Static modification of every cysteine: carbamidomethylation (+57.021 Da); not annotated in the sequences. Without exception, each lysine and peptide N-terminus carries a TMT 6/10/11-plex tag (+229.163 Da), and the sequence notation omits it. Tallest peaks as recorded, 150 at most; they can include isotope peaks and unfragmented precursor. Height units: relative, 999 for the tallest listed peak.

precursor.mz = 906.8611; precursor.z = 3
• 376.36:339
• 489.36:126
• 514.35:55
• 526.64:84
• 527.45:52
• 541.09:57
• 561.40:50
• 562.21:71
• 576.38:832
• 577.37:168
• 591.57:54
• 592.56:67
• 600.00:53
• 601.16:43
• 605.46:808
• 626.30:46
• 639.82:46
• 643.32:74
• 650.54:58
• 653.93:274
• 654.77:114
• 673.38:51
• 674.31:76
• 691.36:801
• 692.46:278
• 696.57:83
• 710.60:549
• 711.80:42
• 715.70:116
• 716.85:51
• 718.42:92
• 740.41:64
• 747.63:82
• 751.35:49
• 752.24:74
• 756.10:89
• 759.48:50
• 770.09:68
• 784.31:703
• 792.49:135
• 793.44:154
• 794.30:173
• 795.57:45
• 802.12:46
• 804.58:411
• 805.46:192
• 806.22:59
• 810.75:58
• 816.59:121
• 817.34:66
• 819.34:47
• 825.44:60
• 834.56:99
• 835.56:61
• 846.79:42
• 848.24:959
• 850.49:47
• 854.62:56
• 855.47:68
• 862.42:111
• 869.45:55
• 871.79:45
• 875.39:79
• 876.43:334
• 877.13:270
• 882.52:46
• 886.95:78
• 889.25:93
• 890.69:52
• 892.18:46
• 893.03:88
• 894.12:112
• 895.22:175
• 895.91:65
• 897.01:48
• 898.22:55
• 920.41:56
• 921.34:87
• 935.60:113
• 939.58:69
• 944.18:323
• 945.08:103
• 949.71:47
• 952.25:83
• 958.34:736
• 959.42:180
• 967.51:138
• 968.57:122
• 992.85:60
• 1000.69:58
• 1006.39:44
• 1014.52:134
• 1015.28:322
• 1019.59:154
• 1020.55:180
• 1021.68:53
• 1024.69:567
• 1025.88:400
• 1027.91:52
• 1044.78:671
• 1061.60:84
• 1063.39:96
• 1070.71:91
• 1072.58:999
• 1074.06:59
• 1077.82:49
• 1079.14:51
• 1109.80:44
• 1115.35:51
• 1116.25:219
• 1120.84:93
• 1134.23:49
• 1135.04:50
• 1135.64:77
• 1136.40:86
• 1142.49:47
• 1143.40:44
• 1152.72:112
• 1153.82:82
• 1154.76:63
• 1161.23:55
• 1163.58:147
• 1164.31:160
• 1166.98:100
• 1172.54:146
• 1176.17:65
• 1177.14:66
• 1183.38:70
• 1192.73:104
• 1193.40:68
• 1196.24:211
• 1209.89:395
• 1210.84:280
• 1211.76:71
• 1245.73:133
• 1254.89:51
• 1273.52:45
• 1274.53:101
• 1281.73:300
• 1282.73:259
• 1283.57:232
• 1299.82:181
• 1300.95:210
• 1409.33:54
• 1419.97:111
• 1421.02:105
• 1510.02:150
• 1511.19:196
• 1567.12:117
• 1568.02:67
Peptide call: VGTRPINLEPIFQGYIDSLK
Reliability: high
Close rivals: none
Formula: C120[13C]8H206N28[15N]2O34
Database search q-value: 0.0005
Source protein: Keratin, type II cytoskeletal 2 epidermal (KRT2, P35908)
Residues: 218-237
Organism: Homo sapiens
Peptide ends: one end was not made by the enzyme
Order not fixed by the main ion series: V1-P5, I6-E9, G14-Y15
Annotated peaks: {"376.36": "y1 +K", "489.36": "y2 +L", "576.38": "y3 +S", "691.36": "y4 +D", "804.58": "y5 +I", "1024.69": "y7 +GY", "1152.72": "y8 +Q", "1299.82": "y9 +F", "1510.02": "y11 +PI", "740.41": "b5", "1209.89": "b9", "605.46": "b9++", "653.93": "b10++ +P", "1419.97": "b11 +I", "710.60": "b11++", "1567.12": "b12 +F", "784.31": "b12++", "848.24": "b13++ +Q", "958.34": "b15++ +GY", "1014.52": "b16++ +I", "1072.58": "b17++ +D", "1172.54": "b19++ +SL", "1192.73": "b9-NH3", "1063.39": "b17-H2O++", "876.43": "y13++ or b14++", "967.51": "y6 or b7", "577.37": "y3 13C", "692.46": "y4 13C", "805.46": "y5 13C", "1025.88": "y7 13C", "1153.82": "y8 13C", "1210.84": "b9 13C", "1421.02": "b11 13C", "1568.02": "b12 13C"}

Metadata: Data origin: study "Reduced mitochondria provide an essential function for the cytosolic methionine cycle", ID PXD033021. The origin of the sample is Paratrimastix pyriformis. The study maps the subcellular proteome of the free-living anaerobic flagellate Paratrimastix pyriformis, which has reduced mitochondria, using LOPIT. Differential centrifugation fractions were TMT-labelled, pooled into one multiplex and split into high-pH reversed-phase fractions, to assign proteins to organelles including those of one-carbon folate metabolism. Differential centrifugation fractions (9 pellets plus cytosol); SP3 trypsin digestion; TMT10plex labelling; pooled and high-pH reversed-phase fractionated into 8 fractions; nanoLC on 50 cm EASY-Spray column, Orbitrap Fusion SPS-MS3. Sample details: material: cells; tmt channels: differential centrifugation subcellular fractions (LOPIT). Protein digestion was performed with trypsin. Tandem mass spectra were obtained on Orbitrap Fusion by means of CID fragmentation. Fragments were measured at unit resolution, so match them within 0.5 m/z.